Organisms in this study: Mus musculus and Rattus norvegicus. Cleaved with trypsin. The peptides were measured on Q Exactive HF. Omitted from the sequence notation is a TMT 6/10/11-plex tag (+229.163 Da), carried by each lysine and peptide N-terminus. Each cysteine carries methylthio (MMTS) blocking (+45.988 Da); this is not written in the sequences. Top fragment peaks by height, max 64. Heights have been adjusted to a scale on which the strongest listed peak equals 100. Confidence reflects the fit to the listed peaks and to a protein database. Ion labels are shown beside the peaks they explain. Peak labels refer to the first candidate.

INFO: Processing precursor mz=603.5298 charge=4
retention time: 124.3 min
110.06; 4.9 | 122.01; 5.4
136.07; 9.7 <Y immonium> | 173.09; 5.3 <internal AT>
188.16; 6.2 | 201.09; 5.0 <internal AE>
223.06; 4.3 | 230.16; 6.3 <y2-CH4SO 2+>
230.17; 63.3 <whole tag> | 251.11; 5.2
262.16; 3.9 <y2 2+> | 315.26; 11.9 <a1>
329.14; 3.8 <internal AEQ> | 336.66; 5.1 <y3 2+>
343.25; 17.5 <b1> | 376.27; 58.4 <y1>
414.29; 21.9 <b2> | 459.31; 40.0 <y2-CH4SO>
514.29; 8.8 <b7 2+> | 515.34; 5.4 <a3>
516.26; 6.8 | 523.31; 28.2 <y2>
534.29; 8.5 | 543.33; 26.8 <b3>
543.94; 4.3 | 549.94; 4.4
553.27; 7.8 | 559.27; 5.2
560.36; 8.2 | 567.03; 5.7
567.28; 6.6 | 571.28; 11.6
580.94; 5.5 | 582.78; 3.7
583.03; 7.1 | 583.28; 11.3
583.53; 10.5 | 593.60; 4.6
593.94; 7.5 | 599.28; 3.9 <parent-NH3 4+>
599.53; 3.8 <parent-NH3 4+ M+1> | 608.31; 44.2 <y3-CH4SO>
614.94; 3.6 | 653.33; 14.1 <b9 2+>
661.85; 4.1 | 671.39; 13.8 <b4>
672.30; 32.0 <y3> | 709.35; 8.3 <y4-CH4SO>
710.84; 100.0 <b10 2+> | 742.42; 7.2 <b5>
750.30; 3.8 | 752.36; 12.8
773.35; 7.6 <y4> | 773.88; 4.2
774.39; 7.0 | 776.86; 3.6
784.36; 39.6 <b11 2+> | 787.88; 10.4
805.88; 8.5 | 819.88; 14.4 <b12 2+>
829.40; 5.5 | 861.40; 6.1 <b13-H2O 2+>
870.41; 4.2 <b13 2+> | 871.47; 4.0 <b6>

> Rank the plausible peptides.
1. LAEQAERYDDM[+15.9949]ATCM[+15.9949]K, 0.99

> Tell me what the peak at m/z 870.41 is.
m/z 870.41 corresponds to b13 2+, i.e. the first 13 residues (LAEQAERYDDMAT), charge 2+.

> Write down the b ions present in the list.
b1, b2, b3, b4, b5, b6, b7, b9, b10, b11, b12 and b13.

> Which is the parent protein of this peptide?
14-3-3 protein theta (Ywhaq, P68254, Mus musculus), residues 12 to 27; number of other genes with the same peptide: 1.

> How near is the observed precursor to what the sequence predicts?
Error -5.9 ppm vs. calculated m/z 603.5333.